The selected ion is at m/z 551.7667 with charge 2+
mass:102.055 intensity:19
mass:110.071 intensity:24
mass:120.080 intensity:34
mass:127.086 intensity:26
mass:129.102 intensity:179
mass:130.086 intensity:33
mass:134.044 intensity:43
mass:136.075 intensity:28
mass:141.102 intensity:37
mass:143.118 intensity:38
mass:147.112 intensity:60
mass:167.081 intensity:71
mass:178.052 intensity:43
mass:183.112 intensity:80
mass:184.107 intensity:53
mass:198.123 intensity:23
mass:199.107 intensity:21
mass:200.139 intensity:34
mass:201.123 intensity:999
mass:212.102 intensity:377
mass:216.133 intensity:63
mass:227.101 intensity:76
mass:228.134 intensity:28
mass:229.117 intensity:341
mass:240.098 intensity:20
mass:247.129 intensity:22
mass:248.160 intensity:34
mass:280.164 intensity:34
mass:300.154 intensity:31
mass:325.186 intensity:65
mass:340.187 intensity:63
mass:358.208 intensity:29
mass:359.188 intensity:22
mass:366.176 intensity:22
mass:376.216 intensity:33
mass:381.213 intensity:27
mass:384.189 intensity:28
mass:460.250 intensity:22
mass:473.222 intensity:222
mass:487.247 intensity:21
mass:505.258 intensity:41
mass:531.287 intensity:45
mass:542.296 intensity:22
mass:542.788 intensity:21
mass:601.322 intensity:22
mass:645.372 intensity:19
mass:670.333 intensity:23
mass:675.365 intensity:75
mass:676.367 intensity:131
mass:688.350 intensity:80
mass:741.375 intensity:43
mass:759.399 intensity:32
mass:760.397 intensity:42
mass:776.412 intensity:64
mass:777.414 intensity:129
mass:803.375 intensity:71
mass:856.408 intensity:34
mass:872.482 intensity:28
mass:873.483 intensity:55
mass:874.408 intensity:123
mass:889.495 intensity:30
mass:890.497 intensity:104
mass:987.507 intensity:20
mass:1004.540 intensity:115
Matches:
  DLADSKPELD (prob. 99%)
Theoretical neutral mass: 1101.5190 Da | Precursor error: -0.1 ppm | Matched intensity: 47% | Backbone bonds with an ion: 7 of 9 | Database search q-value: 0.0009 | Peptide ends: one end was not made by the enzyme | Residues whose order the peaks leave open: D1-L2, P7-E8
Fragment annotation: 201.123 is a2, 229.117 is b2, 473.222 is y4, 874.408 is y8, 688.350 is y6, 227.101 is PE internal, 803.375 is y7, 216.133 is SK internal, 340.187 is PEL internal, 134.044 is y1, 856.408 is b8, 300.154 is b3, 198.123 is SK-H2O internal, 670.333 is y6-H2O, 247.129 is y2, 601.322 is y5, 199.107 is PE-CO internal, 102.055 is immonium E

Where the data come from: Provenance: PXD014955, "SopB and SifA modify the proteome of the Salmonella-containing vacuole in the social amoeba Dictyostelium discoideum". The study's record names Dictyostelium discoideum and Salmonella enterica subsp. enterica serovar Typhimurium str. 14028S. Recorded for this sample: fraction: gel slice 7. Proteins were subjected to digestion with trypsin. Spectra from Q Exactive, fragmentation method HCD.